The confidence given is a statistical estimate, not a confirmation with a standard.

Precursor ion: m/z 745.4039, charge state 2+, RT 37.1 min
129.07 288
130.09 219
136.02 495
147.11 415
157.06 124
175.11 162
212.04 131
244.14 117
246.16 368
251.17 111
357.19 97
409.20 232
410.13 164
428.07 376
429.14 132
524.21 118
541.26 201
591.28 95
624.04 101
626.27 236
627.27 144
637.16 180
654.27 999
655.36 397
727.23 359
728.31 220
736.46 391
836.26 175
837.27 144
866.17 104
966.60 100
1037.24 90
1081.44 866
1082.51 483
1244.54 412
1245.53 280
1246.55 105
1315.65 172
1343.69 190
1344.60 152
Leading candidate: RSPLSIPNTDYVK
Confidence in the match: 0.98
Formula: C66H108N18O21
Error: -0.3 ppm
Intensity explained: 69%
Backbone bonds with an ion: 7 of 12
Precursor neutral mass: 1488.793 Da
Order not shown by the fragments: R1-S2, P3-S5, P7-T9
Explained peaks: a1+ or y1-H2O+ at 129.07, Y immonium at 136.02, y1+ at 147.11, b2+ at 244.14, y2+ at 246.16, y3+ at 409.20, y4+ or b5-NH3+ at 524.21, b5+ at 541.26, y11++ at 624.04, b6+ at 654.27, b6+ 13C at 655.36, parent-H2O++ at 736.46, y7+ at 836.26, b9+ at 966.60, b10+ at 1081.44, b10+ 13C at 1082.51, b11+ at 1244.54, b11+ 13C at 1245.53, y12-H2O+ or a12+ at 1315.65, b12+ at 1343.69, b12+ 13C at 1344.60

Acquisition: Organism: Xenopus laevis. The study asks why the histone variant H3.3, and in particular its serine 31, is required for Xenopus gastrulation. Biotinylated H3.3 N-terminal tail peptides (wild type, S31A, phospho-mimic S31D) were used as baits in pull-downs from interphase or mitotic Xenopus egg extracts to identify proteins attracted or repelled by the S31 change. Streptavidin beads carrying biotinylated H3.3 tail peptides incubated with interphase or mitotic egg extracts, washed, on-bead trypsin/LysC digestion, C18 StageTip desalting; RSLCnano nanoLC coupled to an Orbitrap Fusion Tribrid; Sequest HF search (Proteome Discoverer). The sample: material: egg extract; extract: biotinylated H3.3 N-terminal tail peptide pull-down, streptavidin beads. enzyme=trypsin. Fragmentation method: HCD. Fragment masses are of low resolution, good to about 0.5 m/z.